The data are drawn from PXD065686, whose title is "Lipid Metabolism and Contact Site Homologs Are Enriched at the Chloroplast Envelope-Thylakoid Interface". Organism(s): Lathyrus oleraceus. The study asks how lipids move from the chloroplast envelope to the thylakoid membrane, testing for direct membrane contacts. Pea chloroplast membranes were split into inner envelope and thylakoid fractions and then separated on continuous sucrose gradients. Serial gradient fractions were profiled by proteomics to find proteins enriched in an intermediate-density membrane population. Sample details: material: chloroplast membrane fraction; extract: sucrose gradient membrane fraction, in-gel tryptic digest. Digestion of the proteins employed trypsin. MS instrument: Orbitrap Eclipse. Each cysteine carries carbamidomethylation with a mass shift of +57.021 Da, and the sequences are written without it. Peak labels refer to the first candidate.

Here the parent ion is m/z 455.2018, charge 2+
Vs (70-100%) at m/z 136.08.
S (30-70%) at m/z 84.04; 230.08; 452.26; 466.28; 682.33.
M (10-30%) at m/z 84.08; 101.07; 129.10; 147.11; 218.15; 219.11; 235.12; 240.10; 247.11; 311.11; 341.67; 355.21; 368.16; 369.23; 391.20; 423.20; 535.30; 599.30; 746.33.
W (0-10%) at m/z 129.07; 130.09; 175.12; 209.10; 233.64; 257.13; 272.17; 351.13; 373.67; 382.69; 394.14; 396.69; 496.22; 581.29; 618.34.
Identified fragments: 147.11 is y1, 218.15 is y2, 355.21 is y3, 452.26 is y4, 599.30 is y5, 746.33 is y6, 373.67 is y6++, 311.11 is b2, 129.10 is y1-H2O, 130.09 is y1-NH3, 535.30 is y5-CH4SO, 682.33 is y6-CH4SO, 341.67 is y6-CH4SO++, 247.11 is b2-CH4SO, 394.14 is b3-CH4SO, 423.20 is p-CH4SO++, 84.08 is imm(K-NH3), 136.08 is imm(Y)
Interpretation: YM(+15.99)M(+15.99)PHAK 99%
Mods: oxidation on M2 and oxidation on M3
Mass error: +0.7 ppm
Intensity explained: 56%
Cleavages seen: 6 of 6
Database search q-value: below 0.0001
Protein: ATP-dependent Clp protease proteolytic subunit (KIW84_030541, A0A9D5AWC5)
Protein positions: 220-226
Organism: Pisum sativum
Observed mass: 908.389 Da
Residues the ladder does not order: none